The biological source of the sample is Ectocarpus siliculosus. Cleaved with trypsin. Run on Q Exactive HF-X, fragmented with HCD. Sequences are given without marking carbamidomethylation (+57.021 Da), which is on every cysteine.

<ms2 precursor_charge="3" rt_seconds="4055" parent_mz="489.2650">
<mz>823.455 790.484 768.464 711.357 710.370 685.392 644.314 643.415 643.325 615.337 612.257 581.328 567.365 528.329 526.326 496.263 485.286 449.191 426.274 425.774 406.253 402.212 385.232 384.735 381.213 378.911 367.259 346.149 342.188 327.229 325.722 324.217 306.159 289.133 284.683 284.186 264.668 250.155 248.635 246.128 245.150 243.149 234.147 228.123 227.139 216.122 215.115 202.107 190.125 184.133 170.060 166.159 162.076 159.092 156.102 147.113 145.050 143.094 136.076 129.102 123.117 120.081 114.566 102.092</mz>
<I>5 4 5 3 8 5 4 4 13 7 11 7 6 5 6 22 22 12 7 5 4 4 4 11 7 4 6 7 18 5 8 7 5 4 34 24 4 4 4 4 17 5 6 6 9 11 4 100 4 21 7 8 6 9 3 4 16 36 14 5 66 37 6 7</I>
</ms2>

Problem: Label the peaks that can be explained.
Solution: 120.081 (immonium F), 496.263 (b(5)), 342.188 (b(3)), 643.325 (b(6)), 710.370 (y(6)), 381.213 (y(3)), 581.328 (y(5)), 615.337 (a(6)), 234.147 (y(2)), 129.102 (y(1)-H2O), 823.455 (y(7)), 147.113 (y(1)), 248.635 (b(5)++)

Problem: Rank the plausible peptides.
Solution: RANPGFLESLFSK
Confidence: 99%
Also possible: none close

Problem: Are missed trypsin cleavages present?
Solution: The enzyme failed to cut after R1, giving a count of 1.

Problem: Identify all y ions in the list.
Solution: y1, y2, y3, y5, y6 and y7.

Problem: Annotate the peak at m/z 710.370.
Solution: That peak, m/z 710.370, is y(6): the last 6 residues (ESLFSK), charge 1+.

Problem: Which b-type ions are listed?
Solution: b3, b5 and b6.